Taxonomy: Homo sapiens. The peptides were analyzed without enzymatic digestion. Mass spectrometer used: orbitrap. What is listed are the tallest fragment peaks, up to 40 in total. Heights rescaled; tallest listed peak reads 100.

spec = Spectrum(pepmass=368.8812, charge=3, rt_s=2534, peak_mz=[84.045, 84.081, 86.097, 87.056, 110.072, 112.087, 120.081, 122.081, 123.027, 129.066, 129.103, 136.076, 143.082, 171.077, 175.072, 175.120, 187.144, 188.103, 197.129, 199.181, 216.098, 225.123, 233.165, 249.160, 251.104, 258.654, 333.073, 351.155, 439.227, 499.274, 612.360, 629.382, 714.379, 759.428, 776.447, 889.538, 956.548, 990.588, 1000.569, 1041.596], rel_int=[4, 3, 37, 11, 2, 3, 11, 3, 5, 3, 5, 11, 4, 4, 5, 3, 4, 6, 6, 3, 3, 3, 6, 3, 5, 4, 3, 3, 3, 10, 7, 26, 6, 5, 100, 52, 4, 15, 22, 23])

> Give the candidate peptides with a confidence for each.
NTLFIQRGR
Assignment confidence: 99%

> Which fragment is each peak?
y1 (175.120), y4++ (258.654), y5 (629.382), y6 (776.447), y7 (889.538), y8 (990.588), b2 (216.098), y4-NH3 (499.274), y5-NH3 (612.360), y6-NH3 (759.428), a1 (87.056), a2 (188.103), immonium Q-NH3 (84.045), immonium L/I (86.097), immonium R-NH3 (112.087), immonium F (120.081)

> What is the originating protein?
Mitochondrial Rho GTPase 2 (RHOT2, Q8IXI1), residues 255 to 263.